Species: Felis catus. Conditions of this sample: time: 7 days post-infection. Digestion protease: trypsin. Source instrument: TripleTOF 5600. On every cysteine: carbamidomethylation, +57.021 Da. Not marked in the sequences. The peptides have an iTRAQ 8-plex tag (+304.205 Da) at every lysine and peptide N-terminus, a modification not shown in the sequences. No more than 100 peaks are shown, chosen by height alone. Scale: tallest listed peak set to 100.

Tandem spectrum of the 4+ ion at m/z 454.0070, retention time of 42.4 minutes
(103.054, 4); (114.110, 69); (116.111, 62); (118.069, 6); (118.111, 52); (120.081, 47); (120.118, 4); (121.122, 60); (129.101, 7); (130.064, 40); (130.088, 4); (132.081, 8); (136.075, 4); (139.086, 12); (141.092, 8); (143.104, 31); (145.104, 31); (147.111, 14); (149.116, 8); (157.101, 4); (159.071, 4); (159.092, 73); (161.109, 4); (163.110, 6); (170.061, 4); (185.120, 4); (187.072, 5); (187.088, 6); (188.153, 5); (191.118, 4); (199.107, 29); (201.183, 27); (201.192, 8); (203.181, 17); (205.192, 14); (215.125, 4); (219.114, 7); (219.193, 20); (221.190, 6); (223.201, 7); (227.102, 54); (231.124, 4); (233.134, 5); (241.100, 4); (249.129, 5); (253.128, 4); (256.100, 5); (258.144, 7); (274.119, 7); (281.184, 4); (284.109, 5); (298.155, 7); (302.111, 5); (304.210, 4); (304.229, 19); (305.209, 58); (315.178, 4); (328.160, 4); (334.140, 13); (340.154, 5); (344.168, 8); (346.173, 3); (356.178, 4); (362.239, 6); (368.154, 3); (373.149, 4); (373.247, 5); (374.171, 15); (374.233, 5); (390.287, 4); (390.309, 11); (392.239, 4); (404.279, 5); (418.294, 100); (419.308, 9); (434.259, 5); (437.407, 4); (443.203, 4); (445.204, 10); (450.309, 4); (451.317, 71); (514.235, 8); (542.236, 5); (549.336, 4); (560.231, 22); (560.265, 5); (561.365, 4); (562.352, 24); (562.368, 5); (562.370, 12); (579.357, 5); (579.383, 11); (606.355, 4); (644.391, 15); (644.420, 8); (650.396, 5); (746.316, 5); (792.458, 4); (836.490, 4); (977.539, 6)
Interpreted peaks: y(1) (451.317) | y(2) (579.383) | y(4) (836.490) | b(1) (418.294) | b(3) (644.391) | y(2)-H2O (561.365) | y(2)-NH3 (562.352) | internal-FAD (334.140) | internal-ADW (373.149) | internal-PEF (374.171) | internal-PEFA (445.204) | internal-PEFAD (560.231) | internal-PEFADW (746.316) | Imm-W (159.092) | tag reporter (114.110) | tag reporter (116.111) | tag reporter (118.111) | tag reporter (120.118) | tag reporter (121.122)
Leading candidate: LPEFADWAQK (99%)
Modified residues: only the fixed ones; Chemical formula: C71[13C]14H129N19[15N]2O22; Theoretical neutral mass: 1812.0031 Da; Precursor error: -2.3 ppm; Explained intensity: 44%; Backbone bonds with an ion: 5 of 9; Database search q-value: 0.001; Protein match: Ig-like domain-containing protein (HLA-DMA, A0ABI8AIG2); Stretches of unproven order: P2-E3, F4-D6, W7-A8